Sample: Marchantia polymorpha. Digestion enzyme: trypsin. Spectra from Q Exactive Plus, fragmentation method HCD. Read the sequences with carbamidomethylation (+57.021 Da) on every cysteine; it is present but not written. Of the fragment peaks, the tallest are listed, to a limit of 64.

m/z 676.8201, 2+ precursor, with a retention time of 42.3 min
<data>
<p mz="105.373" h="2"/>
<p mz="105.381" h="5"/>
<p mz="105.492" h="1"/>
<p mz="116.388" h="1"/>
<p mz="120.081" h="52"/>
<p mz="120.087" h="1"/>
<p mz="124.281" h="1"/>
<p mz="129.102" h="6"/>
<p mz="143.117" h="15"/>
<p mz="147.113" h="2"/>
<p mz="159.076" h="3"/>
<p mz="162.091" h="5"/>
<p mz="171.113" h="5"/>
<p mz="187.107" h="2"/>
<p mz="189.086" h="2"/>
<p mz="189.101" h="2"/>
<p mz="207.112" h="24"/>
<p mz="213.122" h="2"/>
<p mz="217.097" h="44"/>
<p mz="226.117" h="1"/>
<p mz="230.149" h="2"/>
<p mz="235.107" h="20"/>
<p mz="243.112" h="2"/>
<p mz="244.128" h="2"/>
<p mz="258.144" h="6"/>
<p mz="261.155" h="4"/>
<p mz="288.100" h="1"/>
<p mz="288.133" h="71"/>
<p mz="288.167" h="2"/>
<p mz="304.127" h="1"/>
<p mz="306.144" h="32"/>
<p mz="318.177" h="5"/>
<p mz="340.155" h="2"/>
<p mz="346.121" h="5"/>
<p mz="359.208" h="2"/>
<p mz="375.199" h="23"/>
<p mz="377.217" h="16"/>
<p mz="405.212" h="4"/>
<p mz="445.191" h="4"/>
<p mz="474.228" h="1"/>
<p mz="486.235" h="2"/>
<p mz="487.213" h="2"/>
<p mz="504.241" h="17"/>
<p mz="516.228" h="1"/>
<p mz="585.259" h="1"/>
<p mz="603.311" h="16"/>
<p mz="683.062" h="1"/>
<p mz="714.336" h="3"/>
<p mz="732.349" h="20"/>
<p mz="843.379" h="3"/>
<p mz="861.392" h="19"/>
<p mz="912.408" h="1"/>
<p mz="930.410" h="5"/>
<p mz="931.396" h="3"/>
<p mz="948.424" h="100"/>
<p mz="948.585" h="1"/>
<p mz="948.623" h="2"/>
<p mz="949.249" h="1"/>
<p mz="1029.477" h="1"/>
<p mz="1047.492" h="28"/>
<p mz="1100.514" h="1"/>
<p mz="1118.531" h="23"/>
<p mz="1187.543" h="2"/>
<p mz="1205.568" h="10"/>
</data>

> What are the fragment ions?
- 948.42: y9
- 288.13: b3-H2O
- 120.08: Imm-F
- 217.10: b2-H2O
- 306.14: b3
- 1047.49: y10
- 207.11: a2
- 1118.53: y11
- 375.20: y4
- 235.11: b2
- 732.35: y7
- 861.39: y8
- 504.24: y5
- 377.22: a4
- 603.31: y6
- 143.12: int AV-CO
- 1205.57: y12
- 129.10: y1-H2O
- 258.14: int SAV
- 318.18: y3
- 171.11: int AV
- 346.12: int SEE
- 930.41: y9-H2O
- 405.21: b4
- 445.19: int VSEE
- 261.16: y2
- 159.08: int SA
- 714.34: y7-H2O
- 931.40: y9-NH3
- 843.38: y8-H2O
- 487.21: y5-NH3
- 187.11: int VS
- 147.11: y1
- 244.13: y2-NH3
- 1187.54: y12-H2O
- 486.24: y5-H2O
- 1029.48: y10-H2O
- 1100.51: y11-H2O

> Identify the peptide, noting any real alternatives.
FSAVSEEVEGGNK
Posterior probability: 99%

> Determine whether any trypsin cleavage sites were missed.
The peptide contains none.

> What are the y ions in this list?
y1, y2, y3, y4, y5, y6, y7, y8, y9, y10, y11 and y12.

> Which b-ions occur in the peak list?
b2, b3 and b4.

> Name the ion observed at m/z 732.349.
That's y7 at m/z 732.349, in other words the last 7 residues (EVEGGNK), charge 1+.